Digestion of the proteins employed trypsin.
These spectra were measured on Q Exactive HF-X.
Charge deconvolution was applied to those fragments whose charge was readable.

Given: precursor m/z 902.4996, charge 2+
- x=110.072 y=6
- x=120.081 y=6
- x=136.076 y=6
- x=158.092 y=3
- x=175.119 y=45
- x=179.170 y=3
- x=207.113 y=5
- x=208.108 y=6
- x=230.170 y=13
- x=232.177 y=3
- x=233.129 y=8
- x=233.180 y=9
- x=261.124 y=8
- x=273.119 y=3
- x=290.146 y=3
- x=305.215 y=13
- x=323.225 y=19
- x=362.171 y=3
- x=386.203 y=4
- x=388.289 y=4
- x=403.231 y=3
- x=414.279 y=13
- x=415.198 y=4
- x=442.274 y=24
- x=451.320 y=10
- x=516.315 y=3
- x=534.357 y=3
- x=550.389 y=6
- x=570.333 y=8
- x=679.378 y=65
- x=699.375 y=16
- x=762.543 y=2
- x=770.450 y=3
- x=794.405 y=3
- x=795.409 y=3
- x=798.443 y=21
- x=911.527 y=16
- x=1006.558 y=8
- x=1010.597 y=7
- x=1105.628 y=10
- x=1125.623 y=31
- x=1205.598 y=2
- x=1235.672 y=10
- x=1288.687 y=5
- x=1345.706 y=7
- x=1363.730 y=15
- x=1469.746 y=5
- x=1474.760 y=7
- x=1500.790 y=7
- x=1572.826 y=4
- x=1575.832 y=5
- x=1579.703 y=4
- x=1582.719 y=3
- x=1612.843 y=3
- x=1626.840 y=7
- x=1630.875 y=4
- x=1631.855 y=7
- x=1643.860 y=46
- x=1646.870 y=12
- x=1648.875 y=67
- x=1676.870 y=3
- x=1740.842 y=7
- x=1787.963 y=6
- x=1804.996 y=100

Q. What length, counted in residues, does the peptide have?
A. It has 12 residues.

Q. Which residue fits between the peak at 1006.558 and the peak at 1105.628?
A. The residue matching the gap of 99.070 is valine (V), residue mass 99.068.

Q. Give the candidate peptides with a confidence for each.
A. [+304.2071]-HQEVLVDYILDR
Match probability: 99%
Lower-ranked matches: -

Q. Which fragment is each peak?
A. 175.119 = y(1) +R, 290.146 = y(2) +D, 403.231 = y(3) +L, 516.315 = y(4) +I, 679.378 = y(5) +Y, 794.405 = y(6) +D, 1006.558 = y(8) +LV, 1105.628 = y(9) +V, 442.274 = b(1) +[+304.2071]-H, 570.333 = b(2) +Q, 699.375 = b(3) +E, 798.443 = b(4) +V, 911.527 = b(5) +L, 1010.597 = b(6) +V, 1125.623 = b(7) +D, 1288.687 = b(8) +Y, 158.092 = y(1)-NH3, 273.119 = y(2)-NH3, 386.203 = y(3)-NH3, 1345.706 = y(11)-NH3, 1612.843 = b(11)-NH3, 414.279 = a(1), 770.450 = a(4), 110.072 = immonium H, 136.076 = immonium Y, 305.215 = tag ion

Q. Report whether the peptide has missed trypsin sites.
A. No.

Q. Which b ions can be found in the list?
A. b1, b2, b3, b4, b5, b6, b7 and b8.

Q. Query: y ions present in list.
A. y1, y2, y3, y4, y5, y6, y8 and y9.

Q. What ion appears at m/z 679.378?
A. The annotation at m/z 679.378 is y(5), which stands for the last 5 residues (YILDR), charge 1+.